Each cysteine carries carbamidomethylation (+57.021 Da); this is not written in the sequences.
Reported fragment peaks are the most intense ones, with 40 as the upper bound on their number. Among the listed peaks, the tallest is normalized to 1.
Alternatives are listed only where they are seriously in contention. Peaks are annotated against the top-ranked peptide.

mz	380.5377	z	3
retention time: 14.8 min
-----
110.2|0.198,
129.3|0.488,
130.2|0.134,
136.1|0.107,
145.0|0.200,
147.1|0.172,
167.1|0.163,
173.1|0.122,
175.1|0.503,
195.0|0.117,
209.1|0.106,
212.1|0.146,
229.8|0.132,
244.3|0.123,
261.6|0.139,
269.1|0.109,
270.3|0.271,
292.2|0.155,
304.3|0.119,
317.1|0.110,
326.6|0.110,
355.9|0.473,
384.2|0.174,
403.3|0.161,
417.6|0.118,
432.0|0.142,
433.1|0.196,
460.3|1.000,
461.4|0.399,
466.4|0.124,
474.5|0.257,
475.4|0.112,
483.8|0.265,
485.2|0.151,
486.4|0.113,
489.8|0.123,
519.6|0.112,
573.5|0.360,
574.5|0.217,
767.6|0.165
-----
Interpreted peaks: [(175.1, "y1 +R"), (304.3, "y2 +E"), (403.3, "y3 +V"), (460.3, "y4 +G"), (573.5, "y5 +L"), (355.9, "y6^2 +H"), (767.6, "y7 +G"), (384.2, "y7^2"), (433.1, "y8^2 +P"), (474.5, "b9-H2O^2"), (110.2, "imm H"), (461.4, "y4 M+1")]
Possible peptides:
1. KM[+15.9949]PGHLGVER - 99%
Modifications: oxidation on M2; Monoisotopic mass: 1138.5917 Da; Precursor error: -0.4 ppm; Bonds covered: 8 of 9; From protein: Large ribosomal subunit protein uL3 (rplC, A9W4Q1); Species: Methylorubrum extorquens; Measured neutral mass: 1138.591 Da; Residues the ladder does not order: K1-M2

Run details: The analysed material came from Methylorubrum extorquens PA1. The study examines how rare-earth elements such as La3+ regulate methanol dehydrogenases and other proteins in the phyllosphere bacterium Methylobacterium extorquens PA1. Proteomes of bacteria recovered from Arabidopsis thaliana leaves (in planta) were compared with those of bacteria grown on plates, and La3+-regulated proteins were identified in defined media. The protease here was trypsin. Instrument used: Orbitrap Fusion. Fragmentation used: HCD. Fragments were measured at unit resolution, so match them within 0.5 m/z.